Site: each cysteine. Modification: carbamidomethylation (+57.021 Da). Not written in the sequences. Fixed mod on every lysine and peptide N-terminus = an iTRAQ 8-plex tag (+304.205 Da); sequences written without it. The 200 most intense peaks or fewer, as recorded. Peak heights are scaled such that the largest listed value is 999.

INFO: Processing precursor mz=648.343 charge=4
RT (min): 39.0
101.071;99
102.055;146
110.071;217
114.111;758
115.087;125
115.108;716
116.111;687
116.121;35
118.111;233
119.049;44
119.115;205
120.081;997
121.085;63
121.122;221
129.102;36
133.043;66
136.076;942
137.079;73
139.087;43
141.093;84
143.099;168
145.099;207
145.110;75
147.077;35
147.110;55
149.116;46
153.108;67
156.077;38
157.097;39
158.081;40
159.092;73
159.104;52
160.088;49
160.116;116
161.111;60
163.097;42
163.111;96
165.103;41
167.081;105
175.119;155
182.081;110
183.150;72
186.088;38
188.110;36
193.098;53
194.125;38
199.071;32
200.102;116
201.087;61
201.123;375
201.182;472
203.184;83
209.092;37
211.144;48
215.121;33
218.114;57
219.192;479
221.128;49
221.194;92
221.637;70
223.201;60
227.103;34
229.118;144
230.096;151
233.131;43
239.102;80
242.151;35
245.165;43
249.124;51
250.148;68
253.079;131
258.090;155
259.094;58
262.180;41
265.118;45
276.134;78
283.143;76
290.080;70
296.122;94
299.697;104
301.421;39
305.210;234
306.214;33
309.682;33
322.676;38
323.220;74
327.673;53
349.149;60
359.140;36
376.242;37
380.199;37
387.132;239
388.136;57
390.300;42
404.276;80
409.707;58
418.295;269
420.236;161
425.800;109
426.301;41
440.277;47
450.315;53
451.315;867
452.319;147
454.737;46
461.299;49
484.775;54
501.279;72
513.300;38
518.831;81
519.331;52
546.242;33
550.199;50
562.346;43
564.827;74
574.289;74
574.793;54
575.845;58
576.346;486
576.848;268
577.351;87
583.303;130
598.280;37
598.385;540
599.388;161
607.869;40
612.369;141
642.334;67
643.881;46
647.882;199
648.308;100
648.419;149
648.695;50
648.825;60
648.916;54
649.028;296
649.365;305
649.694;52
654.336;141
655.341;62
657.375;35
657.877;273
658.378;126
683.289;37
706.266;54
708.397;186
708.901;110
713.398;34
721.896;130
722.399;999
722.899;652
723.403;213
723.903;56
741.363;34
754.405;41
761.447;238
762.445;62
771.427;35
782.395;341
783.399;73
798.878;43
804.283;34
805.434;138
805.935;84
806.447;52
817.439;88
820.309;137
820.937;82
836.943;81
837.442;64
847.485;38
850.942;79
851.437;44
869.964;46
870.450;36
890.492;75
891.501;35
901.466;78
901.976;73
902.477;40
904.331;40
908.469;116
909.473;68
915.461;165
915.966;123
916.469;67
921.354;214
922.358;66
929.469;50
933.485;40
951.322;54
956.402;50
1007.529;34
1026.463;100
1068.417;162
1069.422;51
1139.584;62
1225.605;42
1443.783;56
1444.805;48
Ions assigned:
* 451.315 = y1
* 598.385 = y2
* 299.697 = y2^2
* 761.447 = y3
* 890.492 = y4
* 574.289 = y6^2
* 418.295 = b1
* 425.800 = b2^2
* 518.831 = b4^2
* 576.346 = b5^2
* 657.877 = b6^2
* 1443.783 = b7
* 722.399 = b7^2
* 850.942 = b9^2
* 915.461 = b10^2
* 713.398 = b7-H2O^2
* 390.300 = a1
* 387.132 = EPC internal
* 102.055 = immonium E
* 133.043 = immonium C(cam)
* 136.076 = immonium Y
* 305.210 = tag ion
* 114.111 = tag reporter
* 115.108 = tag reporter
* 116.111 = tag reporter
* 116.121 = tag reporter
* 118.111 = tag reporter
* 119.115 = tag reporter
* 121.122 = tag reporter
* 137.079 = immonium Y 13C
* 306.214 = tag ion 13C
* 388.136 = EPC internal 13C
* 426.301 = b2^2 13C
* 452.319 = y1 13C
* 519.331 = b4^2 13C
* 574.793 = y6^2 13C
* 576.848 = b5^2 13C
* 577.351 = b5^2 13C2
* 599.388 = y2 13C
* 658.378 = b6^2 13C
* 722.899 = b7^2 13C
* 723.403 = b7^2 13C2
* 723.903 = b7^2 13C3
* 762.445 = y3 13C
* 851.437 = b9^2 13C
* 891.501 = y4 13C
* 915.966 = b10^2 13C
* 916.469 = b10^2 13C2
Top candidate: IKGEDYEPCEYFK, 99%
Modifications: only the fixed ones
Theoretical neutral mass: 2589.3553 Da
Explained intensity: 45%

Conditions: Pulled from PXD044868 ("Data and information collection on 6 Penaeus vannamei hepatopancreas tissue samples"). Origin (species): Penaeus vannamei. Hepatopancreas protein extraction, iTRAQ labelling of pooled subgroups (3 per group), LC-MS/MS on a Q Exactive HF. Experimental condition: material: hepatopancreas; treatment: white spot syndrome virus infection; time: 12 h post infection. Proteins were subjected to digestion with trypsin. The spectra were recorded on Q Exactive HF.